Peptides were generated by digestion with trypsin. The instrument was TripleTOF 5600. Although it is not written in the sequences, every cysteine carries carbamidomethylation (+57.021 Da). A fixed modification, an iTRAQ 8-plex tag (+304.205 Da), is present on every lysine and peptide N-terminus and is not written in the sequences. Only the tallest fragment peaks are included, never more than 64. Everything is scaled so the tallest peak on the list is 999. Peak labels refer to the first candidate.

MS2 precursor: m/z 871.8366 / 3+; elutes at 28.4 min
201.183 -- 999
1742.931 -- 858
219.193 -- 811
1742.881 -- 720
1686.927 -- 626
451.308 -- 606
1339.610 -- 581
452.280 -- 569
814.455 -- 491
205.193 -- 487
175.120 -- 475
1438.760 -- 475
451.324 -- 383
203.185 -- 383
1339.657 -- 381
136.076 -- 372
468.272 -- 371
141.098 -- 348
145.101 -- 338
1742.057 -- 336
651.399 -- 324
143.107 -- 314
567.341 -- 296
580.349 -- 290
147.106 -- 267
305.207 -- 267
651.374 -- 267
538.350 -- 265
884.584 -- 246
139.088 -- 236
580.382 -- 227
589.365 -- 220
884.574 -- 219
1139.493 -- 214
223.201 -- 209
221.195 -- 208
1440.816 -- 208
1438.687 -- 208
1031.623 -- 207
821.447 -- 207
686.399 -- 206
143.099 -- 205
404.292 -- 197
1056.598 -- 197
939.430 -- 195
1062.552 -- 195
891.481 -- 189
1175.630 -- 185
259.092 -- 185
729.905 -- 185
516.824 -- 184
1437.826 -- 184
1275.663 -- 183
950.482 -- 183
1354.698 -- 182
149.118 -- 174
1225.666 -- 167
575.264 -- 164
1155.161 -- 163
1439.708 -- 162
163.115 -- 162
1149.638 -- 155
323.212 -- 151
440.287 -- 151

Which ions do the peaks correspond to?
y1 +K at 451.324; y2 +E at 580.349; y3 +A at 651.399; y4 +Y at 814.455; y6 +EL at 1056.598; b1 +F at 452.280; b2 +K at 884.584; b6^2+ at 686.399; b7^2+ +S at 729.905; b9 +VE at 1686.927; y8-NH3 at 1225.666; b7-H2O at 1440.816; imm Y at 136.076

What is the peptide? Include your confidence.
* FKFPENSVELYAEK (confidence 99%)

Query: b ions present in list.
b1, b2, b6, b7 and b9.

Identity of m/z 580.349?
The m/z 580.349 peak is y2, meaning the last 2 residues (EK), charge 1+.

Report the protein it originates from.
KH type-2 domain-containing protein (Ahy_A03g013881, A0A445DWK8), residues 77 to 90.

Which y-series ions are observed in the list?
y1, y2, y3, y4 and y6.